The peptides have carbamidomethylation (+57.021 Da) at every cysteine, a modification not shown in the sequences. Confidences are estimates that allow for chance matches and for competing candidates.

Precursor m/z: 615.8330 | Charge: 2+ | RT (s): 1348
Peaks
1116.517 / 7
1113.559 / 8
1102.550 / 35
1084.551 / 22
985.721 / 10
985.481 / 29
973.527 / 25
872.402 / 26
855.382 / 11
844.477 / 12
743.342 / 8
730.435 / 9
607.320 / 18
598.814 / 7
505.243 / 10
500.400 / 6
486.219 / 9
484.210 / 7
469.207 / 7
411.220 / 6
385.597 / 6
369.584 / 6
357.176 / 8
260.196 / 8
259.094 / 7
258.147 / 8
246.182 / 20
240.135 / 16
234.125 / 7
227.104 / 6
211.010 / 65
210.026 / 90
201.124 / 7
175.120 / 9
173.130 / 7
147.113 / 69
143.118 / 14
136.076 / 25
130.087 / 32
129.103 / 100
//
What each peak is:
147.113: y1+
246.182: y2+
730.435: y6+
844.477: y7+
973.527: y8+
1102.550: y9+
258.147: b2+
872.402: b7+
985.481: b8+
1084.551: b9+
129.103: y1-H2O+
130.087: y1-NH3+
240.135: b2-H2O+
484.210: b4-NH3+
855.382: b7-NH3+
607.320: precursor-NH3++
259.094: EE internal
357.176: ENL internal
486.219: EENL internal
Likeliest peptide: KEENLEEIVK
Estimated confidence: 0.99
PTMs: none; Theoretical neutral mass: 1229.6503 Da; Explained intensity: 59%; Bond coverage: 7 of 9; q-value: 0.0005; Neutral mass: 1229.651 Da; Residues whose order the peaks leave open: L5-E7

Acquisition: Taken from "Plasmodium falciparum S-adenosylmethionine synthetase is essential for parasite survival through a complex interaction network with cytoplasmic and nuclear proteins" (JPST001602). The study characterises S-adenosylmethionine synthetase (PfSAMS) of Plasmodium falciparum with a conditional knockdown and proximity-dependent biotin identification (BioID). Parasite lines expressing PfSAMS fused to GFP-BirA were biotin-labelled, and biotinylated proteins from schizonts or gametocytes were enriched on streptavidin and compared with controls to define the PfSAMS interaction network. Experimental condition: organism: Plasmodium falciparum; strain: NF54; extract: streptavidin pull-down of biotinylated proteins; method: nanoLC-MS/MS Orbitrap Exploris 480 DDA positive mode. Cleaved with trypsin. The data were collected using HCD fragmentation.